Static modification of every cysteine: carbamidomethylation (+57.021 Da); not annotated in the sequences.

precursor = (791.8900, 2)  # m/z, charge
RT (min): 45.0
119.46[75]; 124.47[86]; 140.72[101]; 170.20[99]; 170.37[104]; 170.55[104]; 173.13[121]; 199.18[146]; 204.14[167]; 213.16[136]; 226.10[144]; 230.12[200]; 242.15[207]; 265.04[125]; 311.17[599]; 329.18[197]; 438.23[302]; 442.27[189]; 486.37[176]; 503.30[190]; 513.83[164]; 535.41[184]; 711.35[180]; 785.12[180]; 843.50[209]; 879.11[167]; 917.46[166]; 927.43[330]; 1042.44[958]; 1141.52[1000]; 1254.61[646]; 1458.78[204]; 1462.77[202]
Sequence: VTQLVDSESWSFGK
Certainty: highly likely
Also possible: none
PTMs: none | Calculated mass: 1581.7675 Da | Error: -1.3 ppm | Matched intensity: 65% | Species: Homo sapiens | Order not fixed by the main ion series: V1-Q3, S7-E8, S9-W10, S11-F12, G13-K14
Assignments:
119.46[75] n/a; 124.47[86] n/a; 140.72[101] n/a; 170.20[99] n/a; 170.37[104] n/a; 170.55[104] n/a; 173.13[121] a2+; 199.18[146] n/a; 204.14[167] y2+; 213.16[136] int. LV; 226.10[144] n/a; 230.12[200] int. TQ; 242.15[207] int. QL; 265.04[125] n/a; 311.17[599] b3-H2O+; 329.18[197] b3+; 438.23[302] y4+; 442.27[189] b4+; 486.37[176] n/a; 503.30[190] n/a; 513.83[164] n/a; 535.41[184] n/a; 711.35[180] y6+; 785.12[180] n/a; 843.50[209] n/a; 879.11[167] n/a; 917.46[166] n/a; 927.43[330] y8+; 1042.44[958] y9+; 1141.52[1000] y10+; 1254.61[646] y11+; 1458.78[204] n/a; 1462.77[202] n/a

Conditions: Sample origin: Homo sapiens. The data were collected using HCD fragmentation.